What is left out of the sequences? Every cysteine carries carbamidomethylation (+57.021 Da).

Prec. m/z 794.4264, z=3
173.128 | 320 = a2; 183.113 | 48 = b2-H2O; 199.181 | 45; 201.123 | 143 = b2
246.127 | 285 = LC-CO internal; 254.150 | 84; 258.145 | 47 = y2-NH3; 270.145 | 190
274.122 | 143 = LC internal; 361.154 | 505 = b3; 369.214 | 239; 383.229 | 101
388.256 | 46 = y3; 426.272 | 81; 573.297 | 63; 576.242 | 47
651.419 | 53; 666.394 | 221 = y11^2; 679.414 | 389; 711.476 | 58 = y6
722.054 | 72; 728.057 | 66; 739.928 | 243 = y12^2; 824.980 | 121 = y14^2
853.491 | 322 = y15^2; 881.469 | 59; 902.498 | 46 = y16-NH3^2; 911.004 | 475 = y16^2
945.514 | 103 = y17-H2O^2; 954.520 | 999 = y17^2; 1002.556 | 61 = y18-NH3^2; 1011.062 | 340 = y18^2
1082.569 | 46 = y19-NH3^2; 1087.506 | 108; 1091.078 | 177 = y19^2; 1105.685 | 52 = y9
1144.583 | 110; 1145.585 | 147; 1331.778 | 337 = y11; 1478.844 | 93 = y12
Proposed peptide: SLCLSN(+0.98)GGIFPETHRPLLLQK
Est. probability: 99%
Modified residues: deamidation on N6 | Molecular formula: C106H173N29O31S | Precursor mass error: +0.0 ppm | Matched intensity: 74% | Backbone bonds with an ion: 11 of 20 | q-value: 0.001 | Protein: Mesoderm-specific transcript homolog protein (MEST, Q5EB52) | Protein positions: 172-192 | Species: Homo sapiens

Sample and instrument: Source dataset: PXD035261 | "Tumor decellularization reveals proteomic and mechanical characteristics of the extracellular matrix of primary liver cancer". Sample from Homo sapiens. Proteins were cut into peptides with trypsin. Fragmentation by HCD; spectra measured on Orbitrap Fusion Lumos.